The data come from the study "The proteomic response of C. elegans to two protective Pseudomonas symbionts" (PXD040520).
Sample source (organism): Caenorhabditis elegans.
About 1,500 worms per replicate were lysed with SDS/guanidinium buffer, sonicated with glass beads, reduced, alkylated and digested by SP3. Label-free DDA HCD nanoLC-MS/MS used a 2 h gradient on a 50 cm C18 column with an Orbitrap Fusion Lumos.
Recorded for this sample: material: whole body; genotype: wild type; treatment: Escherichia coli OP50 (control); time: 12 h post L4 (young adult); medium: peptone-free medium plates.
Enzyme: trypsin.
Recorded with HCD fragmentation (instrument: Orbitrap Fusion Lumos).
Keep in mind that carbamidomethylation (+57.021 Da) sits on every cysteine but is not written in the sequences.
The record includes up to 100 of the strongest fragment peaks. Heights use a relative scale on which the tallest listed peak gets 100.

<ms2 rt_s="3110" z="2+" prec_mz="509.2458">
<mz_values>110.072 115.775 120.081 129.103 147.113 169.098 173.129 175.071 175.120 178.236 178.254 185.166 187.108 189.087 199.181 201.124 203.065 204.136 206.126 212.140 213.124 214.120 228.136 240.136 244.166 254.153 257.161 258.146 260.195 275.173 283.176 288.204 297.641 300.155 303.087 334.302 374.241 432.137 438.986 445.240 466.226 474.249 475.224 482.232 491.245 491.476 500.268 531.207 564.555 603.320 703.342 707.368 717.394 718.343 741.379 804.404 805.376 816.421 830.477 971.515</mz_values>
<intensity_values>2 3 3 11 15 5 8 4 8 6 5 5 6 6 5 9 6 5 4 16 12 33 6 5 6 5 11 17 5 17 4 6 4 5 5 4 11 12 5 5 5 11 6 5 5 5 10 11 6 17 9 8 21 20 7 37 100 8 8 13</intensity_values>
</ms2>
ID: (+42.01)-GISDNDVQK
Confidence: 99%
Modified residues: acetylation on the N-terminus
Chemical formula: C41H68N12O18
Mass error: -0.4 ppm
Organism: Caenorhabditis elegans
Peak identities: y(1)-H2O = 129.103, y(1) = 147.113, b(2) = 213.124, y(2)-H2O = 257.161, y(2)-NH3 = 258.146, y(2) = 275.173, b(3) = 300.155, y(3) = 374.241, int(SDND) = 432.137, y(5) = 603.320, y(6) = 718.343, y(7) = 805.376